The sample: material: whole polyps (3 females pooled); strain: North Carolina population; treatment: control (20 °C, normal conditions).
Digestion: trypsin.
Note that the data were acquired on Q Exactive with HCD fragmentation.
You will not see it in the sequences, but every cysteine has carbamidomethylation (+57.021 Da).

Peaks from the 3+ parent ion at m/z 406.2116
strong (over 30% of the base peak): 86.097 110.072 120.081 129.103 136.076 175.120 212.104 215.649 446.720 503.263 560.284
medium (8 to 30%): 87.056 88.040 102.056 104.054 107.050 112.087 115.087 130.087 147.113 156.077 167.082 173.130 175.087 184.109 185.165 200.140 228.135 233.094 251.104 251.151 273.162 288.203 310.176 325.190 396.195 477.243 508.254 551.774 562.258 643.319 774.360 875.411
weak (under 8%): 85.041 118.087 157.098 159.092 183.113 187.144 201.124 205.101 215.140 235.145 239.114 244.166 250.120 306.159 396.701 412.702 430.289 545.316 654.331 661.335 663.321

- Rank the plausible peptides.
  * PNLTMDDVRR | 0.99

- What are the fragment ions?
  86.097 -> immonium L/I, 215.649 -> y3²⁺, 560.284 -> y9²⁺, 175.120 -> y1, 212.104 -> b2, 503.263 -> y8²⁺, 446.720 -> y7²⁺, 273.162 -> y4²⁺, 551.774 -> y9-NH3²⁺, 200.140 -> int NL-CO, 228.135 -> int NL, 104.054 -> immonium M, 87.056 -> immonium N, 396.195 -> y6²⁺, 112.087 -> immonium R-NH3, 643.319 -> y5-NH3, 184.109 -> a2, 88.040 -> immonium D, 325.190 -> b3, 774.360 -> y6-NH3, 875.411 -> y7-NH3, 430.289 -> y3, 545.316 -> y4, 187.144 -> int LT-CO, 215.140 -> int LT

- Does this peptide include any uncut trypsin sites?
  The chain stayed uncut after R9, which makes 1.